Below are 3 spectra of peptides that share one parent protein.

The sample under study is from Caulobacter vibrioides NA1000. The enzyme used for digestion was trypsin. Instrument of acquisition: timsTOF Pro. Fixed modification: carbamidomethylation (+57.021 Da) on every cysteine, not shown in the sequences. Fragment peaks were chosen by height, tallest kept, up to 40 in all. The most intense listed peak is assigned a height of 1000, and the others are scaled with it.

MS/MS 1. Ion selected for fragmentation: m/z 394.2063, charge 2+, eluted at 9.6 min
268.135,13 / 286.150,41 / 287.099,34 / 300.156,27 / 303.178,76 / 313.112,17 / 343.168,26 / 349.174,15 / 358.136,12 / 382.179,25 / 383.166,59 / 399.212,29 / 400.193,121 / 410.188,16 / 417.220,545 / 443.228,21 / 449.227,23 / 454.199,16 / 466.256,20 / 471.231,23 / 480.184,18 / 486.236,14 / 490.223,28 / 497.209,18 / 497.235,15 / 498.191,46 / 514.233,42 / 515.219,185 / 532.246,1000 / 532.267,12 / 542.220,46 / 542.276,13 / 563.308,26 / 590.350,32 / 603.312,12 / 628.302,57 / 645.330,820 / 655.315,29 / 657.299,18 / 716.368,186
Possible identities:
#1 AALDNGAR: very strong
Explained peaks: 286.15: y3-NH3, 287.10: internal DNG, 300.16: internal ALD, 303.18: y3, 358.14: internal DNGA, 399.21: y4-H2O, 400.19: y4-NH3, 417.22: y4, 514.23: y5-H2O, 515.22: y5-NH3, 532.25: y5, 628.30: y6-NH3, 645.33: y6, 716.37: y7

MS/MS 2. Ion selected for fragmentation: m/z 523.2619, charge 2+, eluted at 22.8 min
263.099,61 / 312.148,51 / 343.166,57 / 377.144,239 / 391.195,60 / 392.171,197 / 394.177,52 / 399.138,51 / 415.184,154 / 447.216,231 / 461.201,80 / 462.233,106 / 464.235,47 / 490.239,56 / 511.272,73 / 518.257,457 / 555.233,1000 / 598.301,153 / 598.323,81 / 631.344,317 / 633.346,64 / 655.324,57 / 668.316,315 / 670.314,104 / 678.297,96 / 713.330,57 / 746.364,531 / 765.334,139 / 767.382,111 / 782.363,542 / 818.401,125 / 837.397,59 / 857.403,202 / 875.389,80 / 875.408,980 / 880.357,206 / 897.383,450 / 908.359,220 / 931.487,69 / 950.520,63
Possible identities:
#1 GIEDLADGQK: very strong
Explained peaks: 415.18: b4, 447.22: y4, 518.26: y5, 631.34: y6, 746.36: y7, 857.40: y8-H2O, 875.41: y8

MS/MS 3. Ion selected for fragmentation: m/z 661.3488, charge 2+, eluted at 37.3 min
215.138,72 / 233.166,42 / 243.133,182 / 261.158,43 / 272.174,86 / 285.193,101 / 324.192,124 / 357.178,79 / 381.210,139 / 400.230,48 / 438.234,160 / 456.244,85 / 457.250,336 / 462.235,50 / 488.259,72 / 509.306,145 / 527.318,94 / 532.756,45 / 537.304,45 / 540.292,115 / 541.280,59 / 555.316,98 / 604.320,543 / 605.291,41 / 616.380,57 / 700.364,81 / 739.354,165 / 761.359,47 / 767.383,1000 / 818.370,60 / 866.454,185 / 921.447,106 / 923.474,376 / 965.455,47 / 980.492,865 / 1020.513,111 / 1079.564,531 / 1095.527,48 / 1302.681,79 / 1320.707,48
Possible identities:
#1 ELVGGVYFGQPR: very strong
Explained peaks: 215.14: a2, 243.13: b2, 272.17: y2, 324.19: b3-H2O, 381.21: b4-H2O, 400.23: y3, 438.23: b5-H2O, 456.24: b5, 457.25: y4, 462.24: y8^2, 527.32: a6, 537.30: b6-H2O, 540.29: y10^2, 555.32: b6, 604.32: y5, 700.36: b7-H2O, 767.38: y6, 866.45: y7, 923.47: y8, 980.49: y9, 1079.56: y10

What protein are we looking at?
3-isopropylmalate dehydrogenase (leuB, Q9ABN3).

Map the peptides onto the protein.
ELVGGVYFGQPR (130-141), GIEDLADGQK (142-151), AALDNGAR (322-329).

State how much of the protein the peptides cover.
30 of the 350 residues, or 9%.